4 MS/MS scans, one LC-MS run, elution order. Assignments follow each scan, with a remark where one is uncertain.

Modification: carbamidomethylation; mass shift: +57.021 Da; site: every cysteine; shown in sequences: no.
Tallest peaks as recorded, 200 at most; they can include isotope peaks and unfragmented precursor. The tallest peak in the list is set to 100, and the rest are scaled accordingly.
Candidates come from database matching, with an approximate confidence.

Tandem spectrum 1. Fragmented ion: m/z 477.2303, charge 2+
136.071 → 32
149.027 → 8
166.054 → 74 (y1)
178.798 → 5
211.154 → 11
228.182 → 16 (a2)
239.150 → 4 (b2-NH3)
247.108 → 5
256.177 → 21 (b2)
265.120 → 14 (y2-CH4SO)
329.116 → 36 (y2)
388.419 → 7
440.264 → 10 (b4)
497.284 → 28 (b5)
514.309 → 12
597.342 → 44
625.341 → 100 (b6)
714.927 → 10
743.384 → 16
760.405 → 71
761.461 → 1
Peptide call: RVPSGQYM(+15.99) (firm)
Precursor neutral mass: 952.446 Da

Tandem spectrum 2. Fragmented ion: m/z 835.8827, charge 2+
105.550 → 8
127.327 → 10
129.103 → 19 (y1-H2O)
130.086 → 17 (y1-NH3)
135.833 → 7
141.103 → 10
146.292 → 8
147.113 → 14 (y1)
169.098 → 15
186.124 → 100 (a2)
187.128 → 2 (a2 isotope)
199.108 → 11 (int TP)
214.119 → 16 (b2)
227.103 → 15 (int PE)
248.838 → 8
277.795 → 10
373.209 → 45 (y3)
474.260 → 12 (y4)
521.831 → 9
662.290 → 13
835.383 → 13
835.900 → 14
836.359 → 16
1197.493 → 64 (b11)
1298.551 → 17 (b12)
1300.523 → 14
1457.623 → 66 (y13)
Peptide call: NVGSEEIMSIDTPEK, carrying a sodium ion in place of a proton (+21.982 Da) at an undetermined site (tentative)
Precursor neutral mass: 1669.751 Da

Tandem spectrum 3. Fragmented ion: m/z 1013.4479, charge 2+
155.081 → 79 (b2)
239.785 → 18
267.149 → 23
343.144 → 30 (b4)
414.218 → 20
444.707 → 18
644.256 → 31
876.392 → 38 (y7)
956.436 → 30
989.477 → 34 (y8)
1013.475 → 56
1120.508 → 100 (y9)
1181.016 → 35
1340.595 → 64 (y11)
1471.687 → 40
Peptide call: PGMGVDEGYMIVNNEMNR (good)
Precursor neutral mass: 2024.881 Da

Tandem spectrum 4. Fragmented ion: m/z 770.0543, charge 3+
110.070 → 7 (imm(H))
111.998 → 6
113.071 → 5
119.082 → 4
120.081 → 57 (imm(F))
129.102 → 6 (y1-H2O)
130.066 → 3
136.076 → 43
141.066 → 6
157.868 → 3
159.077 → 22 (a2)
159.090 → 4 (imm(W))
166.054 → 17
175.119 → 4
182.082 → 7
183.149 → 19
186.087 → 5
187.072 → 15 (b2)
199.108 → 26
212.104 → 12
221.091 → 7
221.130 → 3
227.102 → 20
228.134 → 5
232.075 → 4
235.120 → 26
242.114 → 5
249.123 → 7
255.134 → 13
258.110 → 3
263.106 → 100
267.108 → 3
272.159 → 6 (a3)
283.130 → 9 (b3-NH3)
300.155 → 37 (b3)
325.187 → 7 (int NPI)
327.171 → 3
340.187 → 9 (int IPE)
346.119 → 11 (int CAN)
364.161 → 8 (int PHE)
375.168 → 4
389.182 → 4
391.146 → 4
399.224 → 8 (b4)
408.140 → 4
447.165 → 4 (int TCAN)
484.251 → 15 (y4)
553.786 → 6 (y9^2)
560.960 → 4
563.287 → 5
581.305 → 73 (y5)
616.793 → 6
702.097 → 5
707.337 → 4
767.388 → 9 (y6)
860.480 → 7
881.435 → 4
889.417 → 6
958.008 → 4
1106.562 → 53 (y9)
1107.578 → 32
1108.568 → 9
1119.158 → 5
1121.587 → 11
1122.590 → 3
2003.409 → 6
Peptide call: N(+0.98)AIVFTCANPIPEIWPHEAK (good)
Precursor neutral mass: 2307.141 Da

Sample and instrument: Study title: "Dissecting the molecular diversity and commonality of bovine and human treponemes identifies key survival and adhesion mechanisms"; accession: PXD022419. Experimental condition: organism: Treponema pedis; material: cell pellet. enzyme=trypsin. Data were collected on Q Exactive.